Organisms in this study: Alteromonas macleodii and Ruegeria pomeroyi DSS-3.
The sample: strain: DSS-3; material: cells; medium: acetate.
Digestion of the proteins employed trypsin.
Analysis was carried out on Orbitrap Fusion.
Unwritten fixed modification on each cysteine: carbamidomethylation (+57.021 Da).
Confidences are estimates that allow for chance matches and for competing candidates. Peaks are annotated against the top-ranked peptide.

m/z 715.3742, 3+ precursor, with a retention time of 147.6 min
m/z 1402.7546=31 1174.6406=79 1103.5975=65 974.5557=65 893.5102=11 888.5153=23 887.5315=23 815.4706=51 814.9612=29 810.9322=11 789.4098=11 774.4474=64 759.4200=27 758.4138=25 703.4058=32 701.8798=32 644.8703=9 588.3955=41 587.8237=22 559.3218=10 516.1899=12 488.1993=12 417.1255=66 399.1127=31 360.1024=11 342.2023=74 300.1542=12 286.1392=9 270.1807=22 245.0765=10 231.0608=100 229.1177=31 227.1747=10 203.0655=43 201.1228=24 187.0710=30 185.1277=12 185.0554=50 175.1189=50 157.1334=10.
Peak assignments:
157.1334  int(IA-CO)
175.1189  y1
185.1277  int(IA)
187.0710  int(EG)
201.1228  int(SL)
203.0655  a2
227.1747  int(LL)
229.1177  int(LD)
231.0608  b2
245.0765  int(DE)
270.1807  int(GVL)
286.1392  int(EGV)
300.1542  int(DIA)
342.2023  int(LLD)
360.1024  b3
399.1127  b4-H2O
417.1255  b4
488.1993  a5
516.1899  b5
587.8237  y11++
701.8798  y13++
703.4058  y6
758.4138  y14++
774.4474  y7
814.9612  y15++
887.5315  y8
974.5557  y9
1103.5975  y10
1174.6406  y11
1402.7546  y13
Match: DDEGVLLDIAESLADATLKR [0.99]
Elemental formula: C91H154N24O35; Matched intensity: 81%; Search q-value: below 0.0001; Source protein: Aminomethyl transferase family protein (SPO1246, Q5LU13); Species: Ruegeria pomeroyi; Stretches of unproven order: D8-I9, D15-K19